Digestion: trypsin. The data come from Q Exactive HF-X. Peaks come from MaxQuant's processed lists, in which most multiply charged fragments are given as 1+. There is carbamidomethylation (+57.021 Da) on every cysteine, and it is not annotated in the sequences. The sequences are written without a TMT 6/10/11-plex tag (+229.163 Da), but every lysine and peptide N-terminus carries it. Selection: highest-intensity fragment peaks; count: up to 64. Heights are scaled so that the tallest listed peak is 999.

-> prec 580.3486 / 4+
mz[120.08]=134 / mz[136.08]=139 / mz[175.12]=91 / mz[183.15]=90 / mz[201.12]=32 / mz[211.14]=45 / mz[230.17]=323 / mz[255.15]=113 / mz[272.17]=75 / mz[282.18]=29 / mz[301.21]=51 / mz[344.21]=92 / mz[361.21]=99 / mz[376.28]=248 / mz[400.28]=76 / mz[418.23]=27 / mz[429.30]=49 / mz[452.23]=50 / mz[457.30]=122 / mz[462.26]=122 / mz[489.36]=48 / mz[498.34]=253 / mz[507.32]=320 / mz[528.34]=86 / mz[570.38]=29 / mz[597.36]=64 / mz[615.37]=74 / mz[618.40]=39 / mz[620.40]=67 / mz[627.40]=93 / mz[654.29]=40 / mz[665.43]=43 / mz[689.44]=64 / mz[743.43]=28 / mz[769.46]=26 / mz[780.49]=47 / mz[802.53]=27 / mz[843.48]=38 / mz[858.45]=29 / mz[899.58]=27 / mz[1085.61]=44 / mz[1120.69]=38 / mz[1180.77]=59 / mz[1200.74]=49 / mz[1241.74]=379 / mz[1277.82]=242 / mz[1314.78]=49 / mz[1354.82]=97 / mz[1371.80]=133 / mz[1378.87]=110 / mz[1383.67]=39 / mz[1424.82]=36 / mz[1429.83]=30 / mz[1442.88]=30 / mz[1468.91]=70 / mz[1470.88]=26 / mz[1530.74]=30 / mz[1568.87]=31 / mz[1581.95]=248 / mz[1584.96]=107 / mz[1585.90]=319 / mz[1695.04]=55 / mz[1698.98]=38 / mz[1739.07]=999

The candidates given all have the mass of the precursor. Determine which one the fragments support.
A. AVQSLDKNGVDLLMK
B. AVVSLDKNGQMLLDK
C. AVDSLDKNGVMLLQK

Choice A, AVQSLDKNGVDLLMK. b and y ions that find a matching peak: 14 for A, 4 for B and 3 for C.

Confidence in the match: confident
Fragment assignments: 230.17 whole tag | 301.21 b1 | 376.28 y1 | 400.28 b2 | 507.32 y2 | 528.34 b3 | 597.36 b4-H2O | 615.37 b4 | 620.40 y3 | 843.48 b6 | 1200.74 b7 | 1314.78 b8 | 1371.80 b9 | 1442.88 a10 | 1470.88 b10 | 1568.87 b11-NH3 | 1585.90 b11 | 1698.98 b12